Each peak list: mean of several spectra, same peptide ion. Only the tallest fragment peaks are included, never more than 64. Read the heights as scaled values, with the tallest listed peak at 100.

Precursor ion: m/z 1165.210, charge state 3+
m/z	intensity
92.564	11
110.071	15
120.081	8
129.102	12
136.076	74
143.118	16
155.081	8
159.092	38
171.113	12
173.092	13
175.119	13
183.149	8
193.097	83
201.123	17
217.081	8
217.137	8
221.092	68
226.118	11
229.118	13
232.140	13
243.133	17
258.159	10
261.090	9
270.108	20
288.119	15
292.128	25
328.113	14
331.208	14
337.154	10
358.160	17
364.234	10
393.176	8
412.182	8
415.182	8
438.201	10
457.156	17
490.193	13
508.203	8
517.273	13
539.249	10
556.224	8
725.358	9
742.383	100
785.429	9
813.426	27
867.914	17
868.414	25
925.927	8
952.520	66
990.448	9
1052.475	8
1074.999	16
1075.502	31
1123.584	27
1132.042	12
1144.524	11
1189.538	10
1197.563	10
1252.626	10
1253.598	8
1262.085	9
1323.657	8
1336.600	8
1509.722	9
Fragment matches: y7 742.383 | imm. Y 136.076 | y9 952.520 | imm. W 159.092 | y11 1123.584 | b7 813.426 | internal PDDE 457.156 | imm. H 110.071 | y3 331.208 | internal PDD 328.113 | y5 517.273 | y2 232.140 | y1 175.119 | b10 1144.524 | y12 1252.626 | b3 364.234 | y15 1509.722 | a7 785.429 | y7-NH3 725.358 | y13 1323.657 | internal PDDEV 556.224 | internal PQGE 412.182
Best match: IIHTQGYPMCPDDEVWVADAEGNPLPQGEVGR
Reliability: 0.90
Calculated mass: 3492.6078 Da
Share of listed intensity explained: 44%

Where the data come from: The sample was sourced from Escherichia coli. For these spectra the fragmentation method was HCD.